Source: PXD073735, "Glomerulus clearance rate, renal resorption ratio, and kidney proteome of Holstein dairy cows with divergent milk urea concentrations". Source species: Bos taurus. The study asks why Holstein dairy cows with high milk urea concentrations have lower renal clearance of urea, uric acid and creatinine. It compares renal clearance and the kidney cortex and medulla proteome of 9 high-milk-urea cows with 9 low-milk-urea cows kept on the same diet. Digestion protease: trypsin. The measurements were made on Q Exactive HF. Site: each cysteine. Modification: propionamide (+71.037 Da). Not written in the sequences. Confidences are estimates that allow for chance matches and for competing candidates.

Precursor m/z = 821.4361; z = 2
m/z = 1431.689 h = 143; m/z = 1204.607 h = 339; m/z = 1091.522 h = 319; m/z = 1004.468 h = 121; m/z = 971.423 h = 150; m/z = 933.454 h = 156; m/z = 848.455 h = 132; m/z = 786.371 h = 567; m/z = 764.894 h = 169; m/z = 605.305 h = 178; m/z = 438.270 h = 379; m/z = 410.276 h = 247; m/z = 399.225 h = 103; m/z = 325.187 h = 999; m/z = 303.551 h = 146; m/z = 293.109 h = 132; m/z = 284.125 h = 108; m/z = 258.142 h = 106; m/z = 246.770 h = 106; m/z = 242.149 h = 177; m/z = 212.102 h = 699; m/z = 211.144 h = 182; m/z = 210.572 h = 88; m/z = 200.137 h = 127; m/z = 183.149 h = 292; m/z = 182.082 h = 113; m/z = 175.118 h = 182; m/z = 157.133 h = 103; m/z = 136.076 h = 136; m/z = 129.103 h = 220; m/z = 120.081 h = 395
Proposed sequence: IPNILSAFPHLQEY (secure, 99%)
Theoretical neutral mass: 1640.8562 Da
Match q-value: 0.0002
Protein match: Glutathione S-transferase A4 (GSTA4, Q5E9G0)
Protein positions: 171-184
Organism: Bos taurus
Neutral mass: 1640.858 Da
Specificity: one end was not made by the enzyme
Peak annotations: 182.082 = y1; 786.371 = y6; 933.454 = y7; 1004.468 = y8; 1091.522 = y9; 1204.607 = y10; 764.894 = y13^2; 211.144 = b2; 325.187 = b3; 438.270 = b4; 293.109 = y2-18; 183.149 = a2; 410.276 = a4; 212.102 = internal-PN; 242.149 = internal-LQ; 605.305 = internal-PHLQE; 120.081 = imm. F; 136.076 = imm. Y